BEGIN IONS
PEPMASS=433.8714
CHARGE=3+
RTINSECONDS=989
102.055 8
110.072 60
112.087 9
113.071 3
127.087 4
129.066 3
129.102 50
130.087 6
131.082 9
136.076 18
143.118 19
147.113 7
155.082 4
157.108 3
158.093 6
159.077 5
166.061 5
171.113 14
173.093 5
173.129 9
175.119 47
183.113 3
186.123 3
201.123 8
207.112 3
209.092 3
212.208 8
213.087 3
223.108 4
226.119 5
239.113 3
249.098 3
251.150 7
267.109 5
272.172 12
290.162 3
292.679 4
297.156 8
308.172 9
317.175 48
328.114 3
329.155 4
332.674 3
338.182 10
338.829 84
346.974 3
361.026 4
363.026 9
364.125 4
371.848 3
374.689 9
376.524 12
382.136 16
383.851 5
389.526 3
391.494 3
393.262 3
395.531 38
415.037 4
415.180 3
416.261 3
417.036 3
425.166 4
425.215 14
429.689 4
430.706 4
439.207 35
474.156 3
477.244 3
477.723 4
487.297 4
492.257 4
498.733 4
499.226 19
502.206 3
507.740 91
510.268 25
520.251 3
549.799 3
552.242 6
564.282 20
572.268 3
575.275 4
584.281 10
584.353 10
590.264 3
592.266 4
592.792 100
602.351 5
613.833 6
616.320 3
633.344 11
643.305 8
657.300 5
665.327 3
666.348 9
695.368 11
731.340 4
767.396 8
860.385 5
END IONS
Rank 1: NKAEEAM(ox)ATYR (prob. 0.95)
PTMs: oxidation on M7 | Elemental formula: C53H86N16O20S | Calculated monoisotopic mass: 1298.5925 Da | Backbone bonds with an ion: 5 of 10 | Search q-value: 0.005 | Source protein: Rho GTPase-activating protein 45 (Arhgap45, Q3TBD2) | Protein's organism: Mus musculus | Observed mass: 1298.592 Da
Identified fragments: {"y1": 175.119, "y2": 338.182, "y4": 510.268, "y5": 657.300, "y5++": 329.155, "b5": 572.268, "b6": 643.305, "y1-H2O": 157.108, "y1-NH3": 158.093, "y4-H2O": 492.257, "y10-H2O++": 584.281, "b2-NH3": 226.119, "b2-H2O++": 113.071, "b3-NH3": 297.156, "b4-H2O": 425.215, "immonium E": 102.055, "immonium R-NH3": 112.087, "immonium Y": 136.076}

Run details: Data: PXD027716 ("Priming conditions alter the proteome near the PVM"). The sample was sourced from Mus musculus. The sample: strain: T. gondii ME49 expressing GFP and luciferase; material: bone marrow-derived dendritic cells; treatment: Toxoplasma gondii infection; time: 2 h post-infection. Digestion was done with trypsin. The measurements used Q Exactive HF as the mass spectrometer and HCD for fragmentation.